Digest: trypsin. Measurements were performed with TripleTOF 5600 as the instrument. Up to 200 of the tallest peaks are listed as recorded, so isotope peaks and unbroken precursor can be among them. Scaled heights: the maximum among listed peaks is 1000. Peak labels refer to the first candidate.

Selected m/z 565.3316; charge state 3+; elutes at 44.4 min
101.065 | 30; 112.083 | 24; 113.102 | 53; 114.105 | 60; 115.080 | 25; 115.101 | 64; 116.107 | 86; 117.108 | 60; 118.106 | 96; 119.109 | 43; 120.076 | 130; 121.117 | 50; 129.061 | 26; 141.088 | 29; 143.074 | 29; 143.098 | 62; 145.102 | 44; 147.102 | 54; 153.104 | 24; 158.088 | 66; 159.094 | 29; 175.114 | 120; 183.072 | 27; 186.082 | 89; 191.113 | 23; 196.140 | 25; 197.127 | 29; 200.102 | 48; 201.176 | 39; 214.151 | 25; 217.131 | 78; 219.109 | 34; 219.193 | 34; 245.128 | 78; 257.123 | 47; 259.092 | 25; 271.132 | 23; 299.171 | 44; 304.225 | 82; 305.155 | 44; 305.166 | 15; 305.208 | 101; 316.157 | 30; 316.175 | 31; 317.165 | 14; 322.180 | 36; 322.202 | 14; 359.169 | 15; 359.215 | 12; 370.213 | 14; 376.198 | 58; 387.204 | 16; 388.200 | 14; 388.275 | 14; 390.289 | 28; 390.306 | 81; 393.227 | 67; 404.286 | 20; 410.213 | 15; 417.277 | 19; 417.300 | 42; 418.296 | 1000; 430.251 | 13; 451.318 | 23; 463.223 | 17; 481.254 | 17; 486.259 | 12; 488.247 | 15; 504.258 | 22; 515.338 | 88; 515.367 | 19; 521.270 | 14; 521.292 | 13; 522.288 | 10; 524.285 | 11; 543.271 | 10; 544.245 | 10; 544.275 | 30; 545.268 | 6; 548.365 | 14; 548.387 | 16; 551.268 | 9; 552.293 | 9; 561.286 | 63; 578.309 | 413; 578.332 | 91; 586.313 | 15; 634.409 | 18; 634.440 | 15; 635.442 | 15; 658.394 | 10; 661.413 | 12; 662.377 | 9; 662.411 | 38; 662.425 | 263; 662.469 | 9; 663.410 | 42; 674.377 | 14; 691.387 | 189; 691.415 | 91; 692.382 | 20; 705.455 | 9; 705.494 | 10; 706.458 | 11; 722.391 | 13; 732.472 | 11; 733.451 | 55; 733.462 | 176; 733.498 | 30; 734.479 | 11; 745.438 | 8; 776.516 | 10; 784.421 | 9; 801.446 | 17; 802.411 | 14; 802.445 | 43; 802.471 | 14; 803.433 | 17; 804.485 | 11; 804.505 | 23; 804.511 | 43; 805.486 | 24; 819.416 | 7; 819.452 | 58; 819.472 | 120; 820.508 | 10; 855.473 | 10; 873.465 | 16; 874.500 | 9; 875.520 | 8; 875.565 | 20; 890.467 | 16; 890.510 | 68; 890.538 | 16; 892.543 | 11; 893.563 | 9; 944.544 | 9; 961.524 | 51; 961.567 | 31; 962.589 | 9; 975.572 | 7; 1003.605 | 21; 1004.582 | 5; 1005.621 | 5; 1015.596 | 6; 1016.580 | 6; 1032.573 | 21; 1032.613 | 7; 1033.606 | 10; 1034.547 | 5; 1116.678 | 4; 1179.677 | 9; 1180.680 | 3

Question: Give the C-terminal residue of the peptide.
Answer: Arginine [R].

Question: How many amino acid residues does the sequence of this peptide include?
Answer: Its length is 13 residues.

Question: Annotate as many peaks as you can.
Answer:
  418.296 b1
  578.309 y5
  691.387 y6
  118.106 reporter
  116.107 reporter
  390.306 a1
  245.128 int(PF)
  393.227 y3
  115.101 reporter
  561.286 y5-NH3
  114.105 reporter
  117.108 reporter
  819.452 y7
  376.198 y3-NH3
  733.451 b4
  113.102 reporter
  961.524 y9
  121.117 reporter
  200.102 int(AQ)
  257.123 int(GQA)
  305.155 y2-NH3
  299.171 int(QIG)
  119.109 reporter
  662.411 b3
  804.505 b5
  504.258 y4-NH3
  1003.605 b7
  1032.573 y10
  890.467 y8
  387.204 int(PFAA)
  873.465 y8-NH3
  802.411 y7-NH3
  674.377 y6-NH3
  370.213 int(AQIG)
  521.292 y4
  875.520 b6
  1116.678 b8

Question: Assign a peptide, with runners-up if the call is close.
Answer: {"[iTRAQ8plex]-LPFAAAQIGQAFR": "99%"}